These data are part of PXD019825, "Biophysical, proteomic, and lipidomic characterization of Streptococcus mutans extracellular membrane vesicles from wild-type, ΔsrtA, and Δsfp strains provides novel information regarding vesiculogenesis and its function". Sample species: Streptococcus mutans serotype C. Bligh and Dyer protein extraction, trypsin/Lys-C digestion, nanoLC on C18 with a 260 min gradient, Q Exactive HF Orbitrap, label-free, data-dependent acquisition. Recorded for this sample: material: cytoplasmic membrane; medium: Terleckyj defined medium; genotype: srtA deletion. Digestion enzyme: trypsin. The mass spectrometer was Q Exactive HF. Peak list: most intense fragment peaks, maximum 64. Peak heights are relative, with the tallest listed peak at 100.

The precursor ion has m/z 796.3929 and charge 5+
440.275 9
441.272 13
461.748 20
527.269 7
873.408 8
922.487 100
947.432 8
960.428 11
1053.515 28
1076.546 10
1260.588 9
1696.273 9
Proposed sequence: VVIEEFLDGEEFSLFAFVNGDKFYIM(+15.99)PAAQDHKR
Chance of being right: 60%
Other candidates: another sequence or form (40%)
Precursor neutral mass: 3976.928 Da
Assigned peaks: 440.275 (y3) | 441.272 (b4) | 461.748 (y8²⁺) | 922.487 (y8)